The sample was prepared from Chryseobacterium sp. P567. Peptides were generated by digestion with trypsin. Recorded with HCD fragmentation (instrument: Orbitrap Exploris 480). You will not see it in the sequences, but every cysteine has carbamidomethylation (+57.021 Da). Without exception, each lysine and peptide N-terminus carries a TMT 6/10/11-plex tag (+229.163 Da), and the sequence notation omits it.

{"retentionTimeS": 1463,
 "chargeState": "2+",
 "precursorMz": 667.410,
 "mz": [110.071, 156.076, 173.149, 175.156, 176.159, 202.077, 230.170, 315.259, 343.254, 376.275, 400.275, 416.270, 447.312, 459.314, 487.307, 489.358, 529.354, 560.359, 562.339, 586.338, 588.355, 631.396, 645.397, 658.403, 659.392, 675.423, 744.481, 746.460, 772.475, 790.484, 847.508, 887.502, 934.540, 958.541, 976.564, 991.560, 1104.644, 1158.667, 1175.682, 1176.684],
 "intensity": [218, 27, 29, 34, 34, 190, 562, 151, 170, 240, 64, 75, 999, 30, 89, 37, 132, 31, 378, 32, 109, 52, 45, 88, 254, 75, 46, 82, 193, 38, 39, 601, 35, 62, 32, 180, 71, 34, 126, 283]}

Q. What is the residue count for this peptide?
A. 9 amino acid residues.

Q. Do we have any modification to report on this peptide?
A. Yes, deamidation on N7.

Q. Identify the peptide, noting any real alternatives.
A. IGSTALN[+0.9840]AK
ID confidence: 0.99

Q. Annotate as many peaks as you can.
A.
| m/z | ion |
|---|---|
| 230.17 | cleaved tag |
| 315.26 | a1 |
| 343.25 | b1 |
| 376.28 | y1 |
| 400.28 | b2 |
| 447.31 | y2 |
| 459.31 | a3 |
| 487.31 | b3 |
| 560.36 | a4 |
| 562.34 | y3 |
| 588.36 | b4 |
| 631.40 | a5 |
| 658.40 | p-H2O++ |
| 659.39 | b5 |
| 675.42 | y4 |
| 744.48 | a6 |
| 746.46 | y5 |
| 772.48 | b6 |
| 847.51 | y6 |
| 887.50 | b7 |
| 934.54 | y7 |
| 958.54 | b8 |
| 991.56 | y8 |

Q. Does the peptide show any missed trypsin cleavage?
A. None present.

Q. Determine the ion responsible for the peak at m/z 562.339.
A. The identity of the m/z 562.339 peak is y3: the last 3 residues (NAK), charge 1+.

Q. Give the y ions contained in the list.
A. y1, y2, y3, y4, y5, y6, y7 and y8.

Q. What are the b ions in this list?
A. b1, b2, b3, b4, b5, b6, b7 and b8.